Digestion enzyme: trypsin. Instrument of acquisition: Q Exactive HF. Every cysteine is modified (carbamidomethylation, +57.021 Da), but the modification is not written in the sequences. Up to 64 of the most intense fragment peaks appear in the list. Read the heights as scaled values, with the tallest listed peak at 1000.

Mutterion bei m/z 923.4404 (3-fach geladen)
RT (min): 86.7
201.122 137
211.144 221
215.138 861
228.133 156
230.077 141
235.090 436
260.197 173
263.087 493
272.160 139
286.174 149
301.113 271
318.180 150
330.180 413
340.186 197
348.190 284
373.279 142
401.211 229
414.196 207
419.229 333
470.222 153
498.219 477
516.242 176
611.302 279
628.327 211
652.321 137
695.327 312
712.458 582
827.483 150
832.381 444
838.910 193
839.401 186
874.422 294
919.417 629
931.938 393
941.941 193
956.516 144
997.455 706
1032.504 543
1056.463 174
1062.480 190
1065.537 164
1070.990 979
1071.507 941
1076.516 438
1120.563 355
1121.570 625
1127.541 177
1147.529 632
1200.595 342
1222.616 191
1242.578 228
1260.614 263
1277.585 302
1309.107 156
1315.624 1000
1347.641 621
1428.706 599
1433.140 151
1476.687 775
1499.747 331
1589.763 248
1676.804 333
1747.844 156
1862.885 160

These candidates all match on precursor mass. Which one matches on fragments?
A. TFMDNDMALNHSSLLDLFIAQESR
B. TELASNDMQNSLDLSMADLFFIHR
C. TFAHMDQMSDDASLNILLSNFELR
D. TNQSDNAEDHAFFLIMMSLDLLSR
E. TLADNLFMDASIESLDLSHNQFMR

The answer is E. b and y ions matched: 1 for A, 0 for B, 1 for C, 1 for D and 21 for E.

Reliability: 0.99
Assignments:
201.122 int(SI)
215.138 b2
228.133 int(NL)
230.077 int(DN)
272.160 int(ASI)
286.174 b3
301.113 int(ADN)
414.196 int(LADN)
498.219 b5-NH3
611.302 b6-NH3
628.327 b6
695.327 y5
832.381 y6
838.910 y14++
874.422 y15++
919.417 y7
931.938 y16++
997.455 y17++
1032.504 y8
1062.480 y18-NH3++
1070.990 y18++
1127.541 y19++
1147.529 y9
1260.614 y10
1277.585 y22++
1347.641 y11
1476.687 y12
1589.763 y13
1676.804 y14
1747.844 y15
Likely co-fragmented peptide: FSLALDEDEDPLEILK/2 at m/z 923.97, with y2 260.197, b3 348.190, y3 373.279, b4 419.229, y6 712.458, y7 827.483, y10 1200.595, y11 1315.624, y12 1428.706, y13 1499.747